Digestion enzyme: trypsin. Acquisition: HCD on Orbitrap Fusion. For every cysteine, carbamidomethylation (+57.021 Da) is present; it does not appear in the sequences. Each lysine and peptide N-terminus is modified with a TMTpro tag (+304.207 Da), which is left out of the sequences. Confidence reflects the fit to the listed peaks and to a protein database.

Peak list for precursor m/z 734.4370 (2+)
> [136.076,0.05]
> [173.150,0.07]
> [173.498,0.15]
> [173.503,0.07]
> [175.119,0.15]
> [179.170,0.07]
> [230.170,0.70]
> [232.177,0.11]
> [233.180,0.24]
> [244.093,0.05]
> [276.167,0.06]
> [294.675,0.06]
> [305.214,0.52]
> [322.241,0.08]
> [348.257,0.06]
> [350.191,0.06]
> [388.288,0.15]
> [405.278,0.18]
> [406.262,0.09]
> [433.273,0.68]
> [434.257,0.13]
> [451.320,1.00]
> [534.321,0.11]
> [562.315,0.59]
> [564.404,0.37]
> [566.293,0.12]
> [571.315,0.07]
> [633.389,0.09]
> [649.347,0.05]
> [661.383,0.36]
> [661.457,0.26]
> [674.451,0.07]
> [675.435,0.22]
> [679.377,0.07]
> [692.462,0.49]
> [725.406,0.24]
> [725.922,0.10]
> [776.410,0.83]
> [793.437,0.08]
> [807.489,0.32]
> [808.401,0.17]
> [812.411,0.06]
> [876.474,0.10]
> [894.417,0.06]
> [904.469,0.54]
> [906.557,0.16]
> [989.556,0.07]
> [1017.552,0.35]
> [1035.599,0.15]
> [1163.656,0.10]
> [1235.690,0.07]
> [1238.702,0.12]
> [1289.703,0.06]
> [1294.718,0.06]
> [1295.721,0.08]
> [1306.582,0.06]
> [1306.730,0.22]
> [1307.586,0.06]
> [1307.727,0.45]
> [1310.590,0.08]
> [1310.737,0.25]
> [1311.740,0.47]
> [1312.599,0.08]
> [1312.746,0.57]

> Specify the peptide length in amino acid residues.
It contains 7 residues.

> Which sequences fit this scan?
QEVDQLK
Estimated confidence: high
Alternatives: none found

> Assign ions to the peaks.
y1 = 451.320, y2 = 564.404, y3 = 692.462, y4 = 807.489, y5 = 906.557, y6 = 1035.599, b1 = 433.273, b2 = 562.315, b3 = 661.383, b4 = 776.410, b5 = 904.469, b6 = 1017.552, y3-H2O = 674.451, y3-NH3 = 675.435, a1 = 405.278, a2 = 534.321, a3 = 633.389, a5 = 876.474, a6 = 989.556, precursor-NH3++ = 725.922, int. DQ = 244.093, cleaved tag = 305.214

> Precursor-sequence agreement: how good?
Expected m/z 734.4368; deviation +0.3 ppm.

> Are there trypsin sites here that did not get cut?
No, none.

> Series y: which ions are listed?
y1, y2, y3, y4, y5 and y6.